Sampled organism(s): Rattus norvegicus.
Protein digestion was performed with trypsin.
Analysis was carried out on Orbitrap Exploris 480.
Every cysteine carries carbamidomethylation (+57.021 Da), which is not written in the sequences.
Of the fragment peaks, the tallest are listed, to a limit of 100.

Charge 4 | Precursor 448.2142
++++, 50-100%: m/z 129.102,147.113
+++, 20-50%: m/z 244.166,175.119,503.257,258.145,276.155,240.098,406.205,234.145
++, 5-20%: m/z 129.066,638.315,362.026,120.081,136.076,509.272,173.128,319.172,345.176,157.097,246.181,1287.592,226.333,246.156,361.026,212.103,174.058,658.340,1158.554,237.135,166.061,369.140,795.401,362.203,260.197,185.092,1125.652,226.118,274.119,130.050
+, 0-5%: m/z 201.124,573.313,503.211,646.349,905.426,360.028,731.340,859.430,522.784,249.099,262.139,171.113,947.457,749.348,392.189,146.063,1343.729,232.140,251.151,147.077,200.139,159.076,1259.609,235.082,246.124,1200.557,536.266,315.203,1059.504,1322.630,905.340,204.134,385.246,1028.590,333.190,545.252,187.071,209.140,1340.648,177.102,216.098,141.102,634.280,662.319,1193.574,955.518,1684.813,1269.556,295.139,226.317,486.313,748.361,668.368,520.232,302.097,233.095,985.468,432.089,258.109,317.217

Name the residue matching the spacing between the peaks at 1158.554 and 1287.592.
The gap amounts to 129.038; the matching residue is glutamate (E) at residue mass 129.043.

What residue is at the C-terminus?
It is arginine (R).

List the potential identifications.
SPQHFHRPGNEPSSGR - 90%

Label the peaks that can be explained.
{"Imm-F": 120.081, "a2": 157.097, "y1": 175.119, "b2": 185.092, "y2": 232.140, "b3-H2O": 295.139, "y3": 319.172, "y4": 406.205, "y5": 503.257, "y12-NH3++": 662.319, "b10": 1158.554, "y11": 1193.574, "a11": 1259.609, "b11": 1287.592, "y12-H2O": 1322.630, "y12": 1340.648, "y15-H2O": 1684.813}

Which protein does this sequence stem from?
Actin-binding LIM protein 1 (Ablim1, A0A8I5ZVV8), residues 500 to 515.

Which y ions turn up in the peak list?
y1, y2, y3, y4, y5, y11 and y12.